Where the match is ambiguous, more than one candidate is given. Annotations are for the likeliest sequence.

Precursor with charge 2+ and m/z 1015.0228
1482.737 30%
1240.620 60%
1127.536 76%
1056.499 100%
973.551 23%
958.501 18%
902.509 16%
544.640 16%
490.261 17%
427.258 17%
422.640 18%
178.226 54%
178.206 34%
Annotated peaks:
490.26 y4+
1056.50 y10+
1127.54 y11+
1240.62 y12+
902.51 b8+
973.55 b9+
Shortlist:
  FAGASIK(gg)IAPAEGPDVSER 90%
Chemical formula: C88H141N25O30 | Calculated monoisotopic mass: 2028.0276 Da | Precursor error: +1.7 ppm | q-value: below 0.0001 | Organism: Homo sapiens

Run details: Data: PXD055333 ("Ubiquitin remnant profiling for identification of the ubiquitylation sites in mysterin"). Species sampled: Homo sapiens. Sample details: strain: HEK293T; material: cells; genotype: mysterin RING finger and ATPase mutant (H4014N/K2426A/K2775A) overexpression; extract: K-ε-GG ubiquitin remnant peptide enrichment. The proteins were cleaved with trypsin. Fragmentation: HCD; instrument: Orbitrap Fusion Lumos.